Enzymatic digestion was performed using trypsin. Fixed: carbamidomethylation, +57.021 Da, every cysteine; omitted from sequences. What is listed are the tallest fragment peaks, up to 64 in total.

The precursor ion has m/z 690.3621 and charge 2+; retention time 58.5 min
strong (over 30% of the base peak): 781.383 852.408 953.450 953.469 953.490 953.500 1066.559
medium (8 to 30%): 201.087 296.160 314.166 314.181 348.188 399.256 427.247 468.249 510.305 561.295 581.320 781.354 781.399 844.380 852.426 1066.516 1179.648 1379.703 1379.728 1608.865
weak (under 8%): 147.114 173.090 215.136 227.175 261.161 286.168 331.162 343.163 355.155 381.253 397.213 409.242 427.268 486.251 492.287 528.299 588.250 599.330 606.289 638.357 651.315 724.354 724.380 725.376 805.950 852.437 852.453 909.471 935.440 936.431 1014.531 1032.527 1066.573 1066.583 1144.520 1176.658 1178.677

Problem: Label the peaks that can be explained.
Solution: {"147.11": "y1 +K", "348.19": "y3 +SN", "561.30": "y5 +NV", "724.35": "y6 +Y", "781.38": "y7 +G", "852.43": "y8 +A", "953.47": "y9 +T", "1066.56": "y10 +I", "1179.65": "y11 +L", "201.09": "b2 +EA", "314.17": "b3 +L", "427.25": "b4 +I", "528.30": "b5 +T", "599.33": "b6 +A", "1032.53": "b10", "331.16": "y3-NH3", "935.44": "y9-H2O", "936.43": "y9-NH3", "296.16": "b3-H2O", "409.24": "b4-H2O", "581.32": "b6-H2O", "638.36": "b7-H2O", "1014.53": "b10-H2O", "173.09": "a2", "227.18": "internal LI"}

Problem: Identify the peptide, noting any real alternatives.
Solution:
- EALITAGYNVSNK | 0.99

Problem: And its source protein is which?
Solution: Calpain-B (D915_000674, A0A4E0RJT9), residues 683 to 695.

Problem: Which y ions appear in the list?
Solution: y1, y3, y5, y6, y7, y8, y9, y10 and y11.

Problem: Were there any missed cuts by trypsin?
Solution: None present.